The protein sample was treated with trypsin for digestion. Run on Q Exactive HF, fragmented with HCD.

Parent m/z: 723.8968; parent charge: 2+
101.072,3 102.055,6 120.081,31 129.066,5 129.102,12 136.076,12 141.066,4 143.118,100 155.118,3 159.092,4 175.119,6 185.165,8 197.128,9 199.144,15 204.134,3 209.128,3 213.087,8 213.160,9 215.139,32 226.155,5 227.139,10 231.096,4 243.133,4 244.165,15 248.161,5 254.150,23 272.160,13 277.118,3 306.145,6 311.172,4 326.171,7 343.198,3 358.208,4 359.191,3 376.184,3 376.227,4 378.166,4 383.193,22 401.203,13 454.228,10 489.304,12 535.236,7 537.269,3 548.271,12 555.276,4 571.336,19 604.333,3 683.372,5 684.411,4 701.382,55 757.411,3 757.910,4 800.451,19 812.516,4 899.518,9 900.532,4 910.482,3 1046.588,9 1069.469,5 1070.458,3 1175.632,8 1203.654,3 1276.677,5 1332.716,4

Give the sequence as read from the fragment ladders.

Precursor neutral mass is 1445.779 Da (m/z 723.8968, charge state 2+).

Beginning at water plus a proton (19.018), read the y ions from the C-terminus:
y2 248.161: +229.143 = possibly K + T
y4 489.304: +241.143 = possibly L/I + Q
y5 604.333: +115.029 = D
y6 701.382: +97.049 = P
y7 800.451: +99.069 = V
y8 899.518: +99.067 = V
y9 1046.588: +147.070 = F
y10 1175.632: +129.044 = E
y11 1276.677: +101.045 = T
From: last y ion; to: whole peptide (MH+); difference: 170.11 = L/I with the terminal +57.02

The b series goes from the N-terminus, and its starting value is a proton (1.007):
b(n) 272.160: +271.153 = a gap, not read here
b(n) 401.203: +129.043 = E
b(n) 548.271: +147.068 = F

Partial sequence: [+57.0215]-LTEFVVPD<gap 241.143><gap 229.143>. Mass does not tell L from I, so L stands for either.

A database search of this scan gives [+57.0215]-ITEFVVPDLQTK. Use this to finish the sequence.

The gap of 241.143 is LQ, calculated 241.143.
The gap of 229.143 is TK, calculated 229.143.
Calculated mass 1445.777 Da; observed 1445.779 Da.

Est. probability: 90%
Peak labels: y2 at 248.161, y4 at 489.304, y5 at 604.333, y6 at 701.382, y7 at 800.451, y8 at 899.518, y9 at 1046.588, y10 at 1175.632, y11 at 1276.677, b2 at 272.160, b3 at 401.203, b4 at 548.271, y1-H2O at 129.102, y3-H2O at 358.208, y3-NH3 at 359.191, y6-H2O at 683.372, b2-H2O at 254.150, b3-H2O at 383.193, a1 at 143.118, a2 at 244.165, internal VP at 197.128, internal VV at 199.144, internal PD at 213.087, internal TE at 231.096, internal EF at 277.118, internal PDL at 326.171, internal LQT at 343.198, internal EFV at 376.184, internal TEF at 378.166, internal PDLQ at 454.228, internal PDLQT at 555.276, Q immonium at 101.072, E immonium at 102.055, F immonium at 120.081